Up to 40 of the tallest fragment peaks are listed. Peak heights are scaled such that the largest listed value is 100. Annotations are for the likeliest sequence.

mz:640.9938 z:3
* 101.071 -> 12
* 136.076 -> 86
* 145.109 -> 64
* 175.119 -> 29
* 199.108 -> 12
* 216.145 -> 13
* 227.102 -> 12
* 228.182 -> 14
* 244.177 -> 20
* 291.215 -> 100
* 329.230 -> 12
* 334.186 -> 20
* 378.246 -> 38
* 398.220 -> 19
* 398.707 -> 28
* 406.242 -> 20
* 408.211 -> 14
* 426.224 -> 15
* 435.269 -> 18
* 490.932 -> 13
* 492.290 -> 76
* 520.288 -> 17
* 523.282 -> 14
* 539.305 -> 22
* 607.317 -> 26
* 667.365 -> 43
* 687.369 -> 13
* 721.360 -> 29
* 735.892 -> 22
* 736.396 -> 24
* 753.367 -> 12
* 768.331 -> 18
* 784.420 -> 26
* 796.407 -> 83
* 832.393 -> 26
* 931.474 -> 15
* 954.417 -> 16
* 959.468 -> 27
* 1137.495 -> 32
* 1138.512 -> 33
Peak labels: [(291.215, "y1+ +K(itraq4)"), (378.246, "y2+ +S"), (435.269, "y3+ +G"), (492.290, "y4+ +G"), (607.317, "y5+ +D"), (721.360, "y6+ +N"), (426.224, "b3+ +(itraq4)-HGS"), (539.305, "b4+ +L"), (667.365, "b5+ +Q"), (334.186, "b5++"), (796.407, "b6+ +E"), (398.707, "b6++"), (959.468, "b7+ +Y"), (832.393, "y7-NH3+"), (408.211, "b3-H2O+"), (931.474, "a7+"), (101.071, "immonium Q"), (136.076, "immonium Y"), (145.109, "cleaved tag")]
Match: (itraq4)-HGSLQEYLQNDGGSK(itraq4) (confidence 99%)
Mods: an iTRAQ 4-plex tag on the N-terminus and an iTRAQ 4-plex tag on K15
Matched intensity: 66%
Bond coverage: 11 of 14
Measured neutral mass: 1919.960 Da

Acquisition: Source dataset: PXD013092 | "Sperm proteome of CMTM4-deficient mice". The sample was prepared from Mus musculus. Sample conditions: material: sperm; itraq mix: Cmtm4 knockout and wild type. Digest: trypsin. Instrument used: Q Exactive.